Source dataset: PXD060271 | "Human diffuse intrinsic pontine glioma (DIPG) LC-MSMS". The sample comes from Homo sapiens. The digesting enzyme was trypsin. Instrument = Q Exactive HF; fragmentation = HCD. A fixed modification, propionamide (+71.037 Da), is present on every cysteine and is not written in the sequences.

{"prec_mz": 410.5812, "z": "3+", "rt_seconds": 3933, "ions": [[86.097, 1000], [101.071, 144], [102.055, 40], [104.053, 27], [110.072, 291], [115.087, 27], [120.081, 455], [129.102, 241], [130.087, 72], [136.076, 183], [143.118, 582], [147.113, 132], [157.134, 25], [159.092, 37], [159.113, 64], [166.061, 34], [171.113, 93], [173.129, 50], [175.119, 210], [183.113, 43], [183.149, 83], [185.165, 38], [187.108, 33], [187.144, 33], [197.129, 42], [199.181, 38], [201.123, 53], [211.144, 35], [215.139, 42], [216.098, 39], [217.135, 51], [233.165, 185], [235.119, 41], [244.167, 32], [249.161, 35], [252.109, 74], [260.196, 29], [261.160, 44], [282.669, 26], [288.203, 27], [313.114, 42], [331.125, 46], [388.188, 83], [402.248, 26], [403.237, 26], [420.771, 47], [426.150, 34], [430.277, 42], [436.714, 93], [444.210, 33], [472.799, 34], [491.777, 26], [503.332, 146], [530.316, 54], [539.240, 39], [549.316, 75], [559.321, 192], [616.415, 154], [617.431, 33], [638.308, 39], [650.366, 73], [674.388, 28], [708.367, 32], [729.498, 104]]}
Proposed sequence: GLDSQLISLKR
Certainty: 0.99
Formula: C53H96N16O17
Calculated monoisotopic mass: 1228.7139 Da
Precursor mass error: +6.4 ppm
Protein: REST corepressor 2 (RCOR2, Q8IZ40)
Residues: 286-296
Neutral mass: 1228.722 Da
Residues the ladder does not order: G1-L2, S4-Q5, S8-K10
Matched peaks: 86.10 (L/I immonium) | 101.07 (Q immonium) | 143.12 (a(2)) | 171.11 (b(2)) | 175.12 (y(1)) | 313.11 (int. DSQ-H2O) | 331.13 (int. DSQ) | 420.77 (y(7)-NH3(2+)) | 444.21 (int. LDSQ) | 472.80 (y(8)(2+)) | 503.33 (y(4)) | 530.32 (y(9)(2+)) | 616.42 (y(5)) | 729.50 (y(6))